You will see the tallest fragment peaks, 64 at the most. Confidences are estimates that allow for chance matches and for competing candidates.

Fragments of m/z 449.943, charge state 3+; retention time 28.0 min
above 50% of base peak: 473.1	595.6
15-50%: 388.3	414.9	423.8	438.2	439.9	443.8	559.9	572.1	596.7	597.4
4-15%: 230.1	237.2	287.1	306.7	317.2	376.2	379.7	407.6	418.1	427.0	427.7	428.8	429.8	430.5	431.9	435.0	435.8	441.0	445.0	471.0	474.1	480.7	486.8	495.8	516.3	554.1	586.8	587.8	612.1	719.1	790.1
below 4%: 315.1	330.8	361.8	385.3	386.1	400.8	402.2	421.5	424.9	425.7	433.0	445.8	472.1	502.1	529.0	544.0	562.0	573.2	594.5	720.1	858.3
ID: [TMT6plex]-SAPSFRPK[TMT6plex] - confident
PTMs: a TMT 6/10/11-plex tag on the N-terminus and a TMT 6/10/11-plex tag on K8
Calculated monoisotopic mass: 1346.8076 Da
Share of listed intensity explained: 30%
Backbone bonds with an ion: 5 of 7
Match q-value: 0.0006
Protein match: Disks large homolog 5 (Dlg5, E9Q9R9)
Protein positions: 1115-1122
Precursor neutral mass: 1346.807 Da
Order taken from the database: P3-S4, F5-R6
What each peak is: 473.1 y2; 438.2 b6^2; 443.8 precursor-18^3; 572.1 b4; 388.3 b2; 376.2 y1; 474.1 y2 iso1; 516.3 y7^2; 480.7 y6^2; 317.2 b1; 573.2 b4 iso1

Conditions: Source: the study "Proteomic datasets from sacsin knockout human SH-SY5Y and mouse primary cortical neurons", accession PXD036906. The sample was obtained from Mus musculus. The sample was digested using trypsin. Fragmentation was done with CID. Fragment masses are of low resolution, good to about 0.5 m/z.